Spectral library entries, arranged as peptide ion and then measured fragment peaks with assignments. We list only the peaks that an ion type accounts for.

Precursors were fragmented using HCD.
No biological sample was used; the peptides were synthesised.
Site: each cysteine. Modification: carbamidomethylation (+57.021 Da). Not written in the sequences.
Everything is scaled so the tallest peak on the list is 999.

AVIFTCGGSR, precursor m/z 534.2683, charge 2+
120.081,70 [Imm-F] 143.118,460 [a(2)] 171.113,455 [b(2)] 175.119,25 [y(1)] 185.165,26 [int VI-CO] 213.160,19 [int VI]
221.128,21 [int FT-CO] 233.165,195 [int IF-CO] 249.123,27 [int FT] 261.160,99 [int IF] 268.616,14 [y(5)++] 284.197,186 [b(3)]
310.134,17 [y(6)-H2O++] 319.139,38 [y(6)++] 319.174,13 [y(3)] 362.207,21 [int IFT] 376.194,118 [y(4)] 383.669,95 [y(7)-H2O++]
392.674,45 [y(7)++] 440.211,148 [y(8)-H2O++] 449.216,24 [y(8)++] 519.197,22 [y(5)-NH3] 536.225,264 [y(5)] 619.263,18 [y(6)-H2O]
620.249,17 [y(6)-NH3] 637.272,772 [y(6)] 766.331,63 [y(7)-H2O] 784.341,999 [y(7)] 879.414,25 [y(8)-H2O] 897.425,486 [y(8)]
Chance of being right: 99%

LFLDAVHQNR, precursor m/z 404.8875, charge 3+
110.071,163 [Imm-H] 120.081,999 [Imm-F] 175.119,94 [y(1)] 187.071,48 [int DA] 201.123,64 [int LD-CO] 229.118,241 [int LD]
233.165,687 [a(2)] 261.159,132 [b(2)] 266.125,47 [int HQ] 277.643,438 [y(4)++] 289.162,95 [y(2)] 300.155,214 [int LDA]
327.177,108 [y(5)++] 362.696,158 [y(6)++] 376.187,106 [int FLD] 399.213,29 [precursor-NH3+++] 400.193,49 [y(3)-NH3] 411.696,33 [y(7)-NH3++]
417.220,324 [y(3)] 420.209,256 [y(7)++] 423.198,33 [int DAVH] 447.223,32 [int FLDA] 468.239,32 [y(8)-NH3++] 476.752,184 [y(8)++]
537.252,83 [y(4)-NH3] 550.283,43 [y(9)++] 554.279,774 [y(4)] 653.347,215 [y(5)] 724.385,268 [y(6)] 822.382,44 [y(7)-NH3]
839.412,436 [y(7)] 952.497,40 [y(8)]
Chance of being right: 99%

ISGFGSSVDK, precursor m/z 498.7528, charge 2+
120.081,30 [Imm-F] 147.113,27 [y(1)] 173.128,301 [a(2)] 177.102,26 [int GF-CO] 183.113,19 [b(2)-H2O] 201.123,403 [b(2)]
205.097,11 [int GF] 240.134,90 [b(3)-H2O] 258.144,41 [b(3)] 262.140,41 [y(2)] 292.129,16 [int SGF] 349.151,11 [int SGFG]
361.210,15 [y(3)] 370.182,24 [y(7)++] 377.218,85 [a(4)] 405.212,14 [b(4)] 442.212,39 [y(9)++] 448.240,28 [y(4)]
489.747,70 [precursor-H2O++] 535.272,38 [y(5)] 592.294,301 [y(6)] 739.363,106 [y(7)] 778.369,17 [y(8)-H2O] 796.383,889 [y(8)]
865.406,63 [y(9)-H2O] 883.415,999 [y(9)]
Chance of being right: 99%

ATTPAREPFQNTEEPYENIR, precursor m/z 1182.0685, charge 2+
112.086,131 [Imm-R-NH3] 175.119,721 [y(1)] 233.128,180 [int PY-CO] 256.128,178 [b(3)-H2O] 261.122,175 [int PY] 288.202,155 [y(2)]
385.219,142 [y(3)-NH3] 390.165,175 [int EPY] 402.247,377 [y(3)] 504.208,165 [int PYEN] 598.331,188 [b(6)] 699.380,385 [a(7)]
727.368,232 [b(7)] 774.380,168 [y(6)-NH3] 791.405,999 [y(6)] 902.426,112 [y(7)-H2O] 920.454,316 [y(7)] 1045.485,119 [y(17)++]
1150.534,179 [y(9)] 1173.061,110 [precursor-H2O++] 1173.570,446 [precursor-NH3++] 1264.569,169 [y(10)] 1443.684,218 [b(13)] 1544.725,164 [a(14)]
1572.716,320 [b(14)] 1636.753,475 [y(13)]
Chance of being right: 99%